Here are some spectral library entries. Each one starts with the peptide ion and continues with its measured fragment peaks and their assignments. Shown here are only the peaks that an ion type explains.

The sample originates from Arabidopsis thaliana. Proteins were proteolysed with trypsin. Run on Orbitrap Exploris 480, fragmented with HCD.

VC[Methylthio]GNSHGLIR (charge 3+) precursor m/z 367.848
	158.093, 5.2 (y1-NH3)
	172.072, 9.3 (GN internal)
	175.120, 33.6 (y1)
	179.032, 4.4 (C[Methylthio]G-CO internal)
	197.104, 3.2 (SH-CO internal)
	202.083, 3.1 (NS internal)
	207.026, 9.9 (C[Methylthio]G internal)
	221.079, 27.9 (a2)
	225.099, 7.9 (SH internal)
	249.074, 3.3 (b2)
	271.178, 4.1 (y2-NH3)
	288.204, 10.5 (y2)
	298.188, 40.7 (y5++)
	321.070, 8.3 (C[Methylthio]GN internal)
	332.700, 6.7 (y6-H2O++)
	341.705, 21.7 (y6++)
	390.213, 6.0 (y7-NH3++)
	395.206, 2.9 (SHGL internal)
	398.727, 14.0 (y7++)
	401.288, 10.0 (y3)
	418.232, 5.1 (y8-H2O++)
	418.724, 12.7 (y8-NH3++)
	427.237, 39.8 (y8++)
	458.310, 100.0 (y4)
	492.730, 7.2 (y9-H2O++)
	493.223, 23.2 (y9-NH3++)
	501.736, 54.0 (y9++)
	595.369, 47.1 (y5)
	664.388, 3.8 (y6-H2O)
	682.402, 33.1 (y6)
	779.421, 2.8 (y7-NH3)
	796.446, 8.9 (y7)
	836.442, 2.8 (y8-NH3)
	853.465, 7.5 (y8)
Certainty: 99%

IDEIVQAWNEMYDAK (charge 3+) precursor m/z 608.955
	129.103, 19.5 (y1-H2O)
	136.076, 20.8 (imm(Y))
	147.113, 13.4 (y1)
	159.092, 100.0 (imm(W))
	201.124, 16.4 (a2)
	218.151, 28.4 (y2)
	229.119, 40.0 (b2)
	243.135, 14.3 (EI internal)
	245.077, 24.6 (DE internal)
	333.179, 25.2 (y3)
	358.162, 55.7 (b3)
	457.229, 21.1 (DEIV internal)
	471.245, 20.5 (b4)
	496.239, 15.9 (y4)
	570.318, 17.3 (b5)
	756.325, 18.3 (y6)
	870.369, 31.4 (y7)
	1056.459, 21.0 (y8)
Certainty: 99%

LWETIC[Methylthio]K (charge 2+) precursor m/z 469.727
	129.103, 25.7 (y1-H2O)
	130.087, 14.9 (y1-NH3)
	147.113, 33.8 (y1)
	159.092, 41.4 (imm(W))
	187.144, 7.1 (TI-CO internal)
	213.087, 13.1 (ET-H2O internal)
	215.140, 7.4 (TI internal)
	231.098, 9.4 (ET internal)
	272.177, 51.8 (a2)
	278.100, 9.6 (y2-H2O)
	296.110, 91.8 (y2)
	300.172, 24.1 (b2)
	316.130, 10.7 (WE internal)
	326.172, 14.0 (ETI-H2O internal)
	344.182, 5.8 (ETI internal)
	399.166, 11.1 (WET-H2O internal)
	404.673, 13.8 (y6-NH3++)
	409.195, 32.3 (y3)
	417.178, 22.1 (WET internal)
	510.243, 38.0 (y4)
	512.251, 10.6 (b4-H2O)
	621.275, 28.3 (y5-H2O)
	639.286, 100.0 (y5)
	825.364, 77.2 (y6)
Certainty: 99%

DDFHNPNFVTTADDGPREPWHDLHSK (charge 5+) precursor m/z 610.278
	120.081, 100.0 (imm(F))
	129.103, 28.2 (y1-H2O)
	130.087, 30.2 (y1-NH3)
	147.113, 22.5 (y1)
	173.129, 14.0 (VT-CO internal)
	175.108, 34.7 (TT-CO internal)
	185.093, 17.2 (TT-H2O internal)
	201.124, 13.0 (VT internal)
	203.103, 29.6 (TT internal)
	212.104, 11.3 (NP internal)
	231.062, 10.4 (b2)
	234.146, 15.1 (y2)
	368.692, 8.1 (y6++)
	371.205, 8.5 (y3)
	412.154, 10.4 (b7-NH3++)
	420.669, 10.5 (b7++)
	484.289, 14.1 (y4)
	485.691, 8.4 (b8-NH3++)
	486.912, 9.9 (y12+++)
	487.245, 10.5 (y12+++ isotope)
	494.203, 16.3 (b8++)
	515.189, 9.1 (b4)
	587.278, 21.8 (y15+++)
	599.319, 11.3 (y5)
	620.960, 24.5 (y16+++)
	629.233, 42.6 (b5)
	654.643, 29.4 (y17+++)
	729.867, 44.6 (y12++)
	736.375, 12.0 (y6)
	787.380, 23.6 (y13++)
	840.329, 32.8 (b7)
	844.895, 25.6 (y14++)
	845.397, 32.0 (y14++ isotope)
	871.408, 8.3 (y15-H2O++)
	880.414, 64.3 (y15++)
	930.938, 28.2 (y16++)
	981.465, 14.7 (y17++)
	981.963, 20.9 (y17++ isotope)
	987.395, 27.8 (b8)
Certainty: 99%

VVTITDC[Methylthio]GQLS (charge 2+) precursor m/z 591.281
	171.150, 100.0 (a2)
	186.088, 16.6 (GQ internal)
	187.145, 27.8 (TI-CO internal)
	197.129, 7.7 (TI-H2O internal)
	199.145, 61.7 (b2)
	201.124, 15.5 (y2-H2O)
	207.027, 8.0 (C[Methylthio]G internal)
	215.140, 21.6 (TI internal)
	217.082, 9.7 (TD internal)
	219.135, 39.4 (y2)
	265.032, 8.1 (DC[Methylthio] internal)
	282.182, 31.8 (b3-H2O)
	300.192, 45.6 (b3)
	316.187, 12.6 (TIT internal)
	329.183, 6.4 (y3-H2O)
	330.168, 7.3 (y3-NH3)
	335.085, 23.2 (C[Methylthio]GQ internal)
	366.080, 7.1 (TDC[Methylthio] internal)
	395.266, 22.8 (b4-H2O)
	413.276, 10.8 (b4)
	423.102, 7.9 (TDC[Methylthio]G internal)
	431.214, 12.9 (TITD internal)
	450.111, 9.9 (DC[Methylthio]GQ internal)
	496.315, 9.0 (b5-H2O)
	514.326, 8.5 (b5)
	553.212, 6.9 (y5)
	629.349, 15.8 (b6)
	650.231, 6.1 (y6-H2O)
	760.338, 7.6 (b7-H2O)
	817.359, 7.0 (b8-H2O)
	945.419, 5.8 (b9-H2O)
Certainty: 99%

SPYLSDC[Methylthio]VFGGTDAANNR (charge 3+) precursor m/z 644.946
	120.081, 100.0 (imm(F))
	131.082, 3.2 (GT-CO internal)
	136.076, 20.6 (imm(Y))
	157.098, 9.9 (a2)
	159.077, 5.4 (GT internal)
	173.129, 3.4 (LS-CO internal)
	175.119, 8.2 (y1)
	185.093, 8.1 (b2)
	201.124, 5.6 (LS internal)
	205.098, 5.3 (FG internal)
	216.099, 3.0 (GGT internal)
	233.129, 3.4 (PY-CO internal)
	261.125, 5.4 (PY internal)
	272.137, 3.0 (y2-NH3)
	289.163, 3.6 (y2)
	331.126, 3.7 (GGTD internal)
	348.157, 9.8 (b3)
	372.176, 3.0 (y7-H2O++)
	374.209, 3.1 (PYL internal)
	400.688, 6.8 (y8-H2O++)
	403.207, 10.1 (y3)
	429.199, 7.1 (y9-H2O++)
	461.242, 8.6 (b4)
	474.243, 24.0 (y4)
	545.280, 38.5 (y5)
	576.269, 3.7 (PYLSD internal)
	660.308, 29.5 (y6)
	663.301, 8.3 (b6)
	761.357, 6.2 (y7)
	794.293, 4.9 (b7-H2O)
	800.366, 3.8 (y8-H2O)
	812.298, 14.4 (b7)
	818.377, 16.0 (y8)
	857.388, 20.4 (y9-H2O)
	875.399, 29.9 (y9)
	883.377, 5.1 (a8)
	893.363, 3.3 (b8-H2O)
	911.368, 14.7 (b8)
	1004.454, 14.6 (y10-H2O)
	1022.471, 10.4 (y10)
Certainty: 99%